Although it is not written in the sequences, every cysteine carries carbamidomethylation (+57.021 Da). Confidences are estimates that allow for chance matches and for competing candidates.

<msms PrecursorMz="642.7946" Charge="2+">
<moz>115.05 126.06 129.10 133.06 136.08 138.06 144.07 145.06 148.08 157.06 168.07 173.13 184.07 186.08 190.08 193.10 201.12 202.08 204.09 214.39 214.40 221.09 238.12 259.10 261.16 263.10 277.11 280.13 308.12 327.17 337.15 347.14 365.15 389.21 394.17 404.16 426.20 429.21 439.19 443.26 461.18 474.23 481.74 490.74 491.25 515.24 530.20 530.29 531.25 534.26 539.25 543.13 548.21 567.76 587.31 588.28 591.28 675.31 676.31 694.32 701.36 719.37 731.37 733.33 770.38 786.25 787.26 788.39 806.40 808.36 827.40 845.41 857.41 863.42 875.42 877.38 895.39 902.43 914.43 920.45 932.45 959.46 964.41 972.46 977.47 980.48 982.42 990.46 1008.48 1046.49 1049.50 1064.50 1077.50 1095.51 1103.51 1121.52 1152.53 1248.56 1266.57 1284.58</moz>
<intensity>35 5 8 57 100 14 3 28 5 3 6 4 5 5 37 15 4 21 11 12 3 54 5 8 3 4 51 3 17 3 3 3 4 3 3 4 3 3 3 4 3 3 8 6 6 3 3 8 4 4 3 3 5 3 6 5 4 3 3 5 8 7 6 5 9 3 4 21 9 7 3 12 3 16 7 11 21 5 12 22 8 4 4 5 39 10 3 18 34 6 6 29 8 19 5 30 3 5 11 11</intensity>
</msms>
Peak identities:
133.06 → y2 +GG
190.08 → y3 +G
277.11 → y4 +S
591.28 → y8
719.37 → y9 +K
806.40 → y10 +S
863.42 → y11 +G
920.45 → y12 +G
977.47 → y13 +G
1064.50 → y14 +S
1121.52 → y15 +G
221.09 → b2 +YG
308.12 → b3 +S
365.15 → b4 +G
694.32 → b8
808.36 → b10 +GG
895.39 → b11 +S
1008.48 → b12 +I
1095.51 → b13 +S
1152.53 → b14 +G
115.05 → y2-H2O
259.10 → y4-H2O
701.36 → y9-H2O
788.39 → y10-H2O
845.41 → y11-H2O
902.43 → y12-H2O
959.46 → y13-H2O
1046.49 → y14-H2O
1103.51 → y15-H2O
347.14 → b4-H2O
404.16 → b5-H2O
461.18 → b6-H2O
548.21 → b7-H2O
676.31 → b8-H2O
733.33 → b9-H2O
877.38 → b11-H2O
439.19 → b11-H2O(2+)
990.46 → b12-H2O
1077.50 → b13-H2O
539.25 → b13-H2O(2+)
567.76 → b14-H2O(2+)
193.10 → a2
280.13 → a3
337.15 → a4
980.48 → a12
1284.58 → prec
145.06 → internal GS
173.13 → internal SI-CO
184.07 → internal GSG-H2O
201.12 → internal SI
202.08 → internal GSG
136.08 → imm Y
Match: YGSGGGSKGGSISGGG
Probability: 0.99
Modified residues: none
Formula: C51H81N17O22
Precursor mass error: +0.3 ppm
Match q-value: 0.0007
Organism: Homo sapiens
Observed mass: 1283.575 Da
Termini: one end was not made by the enzyme
Stretches of unproven order: none

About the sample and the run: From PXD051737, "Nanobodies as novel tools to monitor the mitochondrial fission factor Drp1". Organism: Homo sapiens. The protein sample was treated with trypsin for digestion. Acquisition was done on Q Exactive HF. Processing: isotope clusters collapsed and converted to charge 1; other peaks left as measured.